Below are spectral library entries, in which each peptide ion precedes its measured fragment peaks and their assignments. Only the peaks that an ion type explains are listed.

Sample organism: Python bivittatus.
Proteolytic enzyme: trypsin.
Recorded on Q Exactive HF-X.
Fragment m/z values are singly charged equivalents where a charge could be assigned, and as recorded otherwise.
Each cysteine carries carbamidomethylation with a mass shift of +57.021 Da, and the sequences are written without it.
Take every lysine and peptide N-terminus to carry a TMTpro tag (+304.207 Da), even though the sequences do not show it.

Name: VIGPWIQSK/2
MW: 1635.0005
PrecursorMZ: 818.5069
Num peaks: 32
155.082 2 int. GP
159.092 2 Imm-W
256.144 3 int. PW-CO
284.139 6 int. PW
305.214 26 whole tag
341.161 9 int. GPW
376.288 40 a1+
397.223 2 int. PWI
404.283 100 b1+
451.320 22 y1+
454.245 7 int. IGPW
489.372 5 a2+
517.367 50 b2+
538.353 35 y2+
574.388 28 b3+
648.401 4 y3-H2O+
649.383 10 y3-NH3+
666.410 42 y3+
779.495 23 y4+
829.525 13 a5+
857.521 24 b5+
942.609 8 a6+
965.576 3 y5+
970.605 20 b6+
1062.626 29 y6+
1098.663 14 b7+
1101.638 2 y7-H2O+
1102.624 2 y7-NH3+
1119.648 46 y7+
1185.693 5 b8+
1215.706 1 y8-NH3+
1232.732 33 y8+
Confidence in the match: high

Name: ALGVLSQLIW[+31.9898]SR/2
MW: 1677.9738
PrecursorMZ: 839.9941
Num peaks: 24
158.092 5 y1-NH3+
175.119 22 y1+
262.151 10 y2+
305.214 19 whole tag
329.182 8 int. LSQ
348.256 18 a1+
376.251 74 b1+
461.341 5 a2+
463.193 100 y3-NH3+
480.220 8 y3+
489.335 30 b2+
546.357 26 b3+
593.304 8 y4+
617.430 10 a4+
645.425 47 b4+
706.389 8 y5+
758.509 37 b5+
827.532 9 b6-H2O+
845.540 15 b6+
921.479 10 y7+
973.600 6 b7+
1034.563 27 y8+
1086.684 19 b8+
1199.769 7 b9+
Confidence in the match: fairly high

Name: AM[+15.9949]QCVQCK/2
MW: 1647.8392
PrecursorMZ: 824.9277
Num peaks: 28
305.214 24 whole tag
348.257 11 a1+
376.252 33 b1+
451.320 32 y1+
459.289 10 b2-CH4SO+
523.287 5 b2+
587.347 10 b3-CH4SO+
611.350 29 y2+
651.345 6 b3+
721.402 3 y3-H2O+
722.383 9 y3-NH3+
739.407 23 y3+
747.377 16 b4-CH4SO+
811.377 10 b4+
816.411 6 p-NH3++
838.477 17 y4+
846.444 15 b5-CH4SO+
882.453 3 a5+
910.444 8 b5+
974.505 16 b6-CH4SO+
998.509 14 y5+
1038.503 9 b6+
1109.542 5 y6-NH3+
1126.566 12 y6+
1134.533 6 b7-CH4SO+
1209.601 30 y7-CH4SO+
1273.605 8 y7+
1648.845 100 p+
Confidence in the match: high

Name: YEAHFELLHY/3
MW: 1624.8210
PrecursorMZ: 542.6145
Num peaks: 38
110.072 100 Imm-H
120.081 5 Imm-F
136.076 8 Imm-Y
181.108 1 int. AH-CO
182.081 2 y1+
209.103 2 int. AH
223.155 1 int. LH-CO
251.150 3 int. LH
257.139 1 int. HF-CO
277.118 4 int. FE
285.134 2 int. HF
301.129 4 y2-H2O+
305.214 1 whole tag
319.140 16 y2+
364.234 1 int. LLH
390.202 3 int. FEL
414.177 1 int. HFE
432.224 1 y3+
440.283 1 a1+
468.278 6 b1+
485.214 1 int. EAHF
569.326 2 a2+
597.320 15 b2+
640.357 3 a3+
668.357 26 b3+
674.350 1 y5+
777.421 8 a4+
805.416 30 b4+
821.419 2 y6+
924.488 3 a5+
952.484 11 b5+
958.477 1 y7+
1053.529 7 a6+
1063.516 1 b6-H2O+
1081.527 50 b6+
1166.616 3 a7+
1194.611 13 b7+
1307.693 1 b8+
Confidence in the match: high